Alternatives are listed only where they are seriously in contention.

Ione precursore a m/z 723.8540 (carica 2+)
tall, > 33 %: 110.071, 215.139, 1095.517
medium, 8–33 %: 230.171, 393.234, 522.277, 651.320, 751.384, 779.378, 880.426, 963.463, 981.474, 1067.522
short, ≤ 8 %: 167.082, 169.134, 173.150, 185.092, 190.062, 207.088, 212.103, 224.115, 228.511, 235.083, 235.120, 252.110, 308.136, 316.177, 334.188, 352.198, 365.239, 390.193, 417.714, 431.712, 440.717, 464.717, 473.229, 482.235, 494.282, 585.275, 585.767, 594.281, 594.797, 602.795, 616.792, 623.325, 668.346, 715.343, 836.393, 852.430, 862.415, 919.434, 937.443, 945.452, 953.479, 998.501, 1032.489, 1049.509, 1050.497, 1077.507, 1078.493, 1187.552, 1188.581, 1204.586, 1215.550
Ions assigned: 215.139 y2 +PV, 352.198 y3 +H, 393.234 b1 +(tmt)-Y, 522.277 b2 +E, 651.320 b3 +E, 779.378 b4 +Q, 880.426 b5 +T, 981.474 b6 +T, 1095.517 b7 +N, 616.792 b8++ +H, 334.188 y3-H2O, 862.415 b5-H2O, 963.463 b6-H2O, 1077.507 b7-H2O, 1078.493 b7-NH3, 1215.550 b8-NH3, 365.239 a1, 494.282 a2, 623.325 a3, 751.384 a4, 852.430 a5, 953.479 a6, 1067.522 a7, 715.343 parent-NH3++, 224.115 internal NH-CO, 235.120 internal HP, 252.110 internal NH, 110.071 H immonium, 230.171 cleaved tag
Assignment: (tmt)-YEEQTTNHPV, probability 99%
Elemental formula: C60[13C]4H96N15[15N]O22; Theoretical neutral mass: 1445.6990 Da; Bond coverage: 8 of 9; Source protein: 1,3-beta-glucan synthase component FKS1 (FKS1, P38631); Residues: 1139-1148; Species: Saccharomyces cerevisiae

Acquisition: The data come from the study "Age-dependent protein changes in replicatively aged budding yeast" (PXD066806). Biological source: Saccharomyces cerevisiae. Sample details: strain: BY4743 (diploid); material: isolated nuclei. Protein digestion was performed with trypsin. The instrument was Q Exactive.